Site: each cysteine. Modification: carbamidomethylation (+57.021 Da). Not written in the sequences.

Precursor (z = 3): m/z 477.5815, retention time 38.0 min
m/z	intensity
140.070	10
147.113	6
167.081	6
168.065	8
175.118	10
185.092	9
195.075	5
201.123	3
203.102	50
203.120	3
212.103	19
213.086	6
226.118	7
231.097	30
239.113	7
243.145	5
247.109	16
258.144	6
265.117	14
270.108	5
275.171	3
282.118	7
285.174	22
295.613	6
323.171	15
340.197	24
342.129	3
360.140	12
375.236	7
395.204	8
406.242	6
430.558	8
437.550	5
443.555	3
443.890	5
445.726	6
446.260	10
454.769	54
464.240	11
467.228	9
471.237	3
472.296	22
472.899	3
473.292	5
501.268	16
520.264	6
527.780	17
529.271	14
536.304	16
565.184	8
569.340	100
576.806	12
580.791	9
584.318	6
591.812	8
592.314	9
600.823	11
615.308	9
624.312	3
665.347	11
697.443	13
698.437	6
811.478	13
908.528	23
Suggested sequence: TEEYPNKPPTVR (secure, 99%)
Formula: C63H99N17O21
Precursor mass error: +1.8 ppm
Share of listed intensity explained: 57%
Backbone bonds with an ion: 8 of 11
Source protein: Ubiquitin-conjugating enzyme E2 A (UBE2A, P49459)
Protein positions: 60-71
Protein's organism: Homo sapiens
Measured neutral mass: 1429.723 Da
Assignments:
140.070	10	unassigned
147.113	6	unassigned
167.081	6	unassigned
168.065	8	unassigned
175.118	10	y1
185.092	9	unassigned
195.075	5	unassigned
201.123	3	internal TV
203.102	50	a2
203.120	3	unassigned
212.103	19	internal PN
213.086	6	b2-H2O
226.118	7	unassigned
231.097	30	b2
239.113	7	unassigned
243.145	5	internal NK
247.109	16	unassigned
258.144	6	unassigned
265.117	14	unassigned
270.108	5	unassigned
275.171	3	unassigned
282.118	7	unassigned
285.174	22	y5^2+
295.613	6	unassigned
323.171	15	unassigned
340.197	24	internal PNK
342.129	3	b3-H2O
360.140	12	b3
375.236	7	y3
395.204	8	unassigned
406.242	6	y7^2+
430.558	8	unassigned
437.550	5	unassigned
443.555	3	unassigned
443.890	5	unassigned
445.726	6	unassigned
446.260	10	y8-NH3^2+
454.769	54	y8^2+
464.240	11	unassigned
467.228	9	unassigned
471.237	3	unassigned
472.296	22	unassigned
472.899	3	unassigned
473.292	5	unassigned
501.268	16	unassigned
520.264	6	unassigned
527.780	17	unassigned
529.271	14	unassigned
536.304	16	y9^2+
565.184	8	unassigned
569.340	100	y5
576.806	12	unassigned
580.791	9	unassigned
584.318	6	unassigned
591.812	8	y10-H2O^2+
592.314	9	y10-NH3^2+
600.823	11	y10^2+
615.308	9	unassigned
624.312	3	unassigned
665.347	11	y11^2+
697.443	13	unassigned
698.437	6	unassigned
811.478	13	y7
908.528	23	y8

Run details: Biological source: Homo sapiens. Sample details: strain: NB4; material: cells; medium: RPMI-1640; method: label-free nanoLC-MS/MS, Q Exactive, Top10 HCD. The fragments were produced by HCD.